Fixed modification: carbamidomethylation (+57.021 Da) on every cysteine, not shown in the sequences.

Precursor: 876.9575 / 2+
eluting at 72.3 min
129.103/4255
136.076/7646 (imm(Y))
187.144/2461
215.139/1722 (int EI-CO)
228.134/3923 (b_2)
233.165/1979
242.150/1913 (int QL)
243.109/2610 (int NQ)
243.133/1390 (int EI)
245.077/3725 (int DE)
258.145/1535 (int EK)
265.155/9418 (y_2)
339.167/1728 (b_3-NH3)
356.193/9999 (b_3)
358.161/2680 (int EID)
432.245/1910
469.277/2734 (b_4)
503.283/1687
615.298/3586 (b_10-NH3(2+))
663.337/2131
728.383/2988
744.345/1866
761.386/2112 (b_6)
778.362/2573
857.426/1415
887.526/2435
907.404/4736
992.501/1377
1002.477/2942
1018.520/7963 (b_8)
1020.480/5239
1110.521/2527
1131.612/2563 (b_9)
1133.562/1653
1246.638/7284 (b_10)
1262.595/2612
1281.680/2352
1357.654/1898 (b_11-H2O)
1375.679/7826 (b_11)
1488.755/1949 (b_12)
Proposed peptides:
1) INQLYEKEIDELFV, probability 99%
Modified residues: none | Formula: C81H125N17O26 | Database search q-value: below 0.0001

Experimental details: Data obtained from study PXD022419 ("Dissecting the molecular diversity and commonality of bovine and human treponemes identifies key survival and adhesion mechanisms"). Proteolysis: trypsin. Spectra from Q Exactive.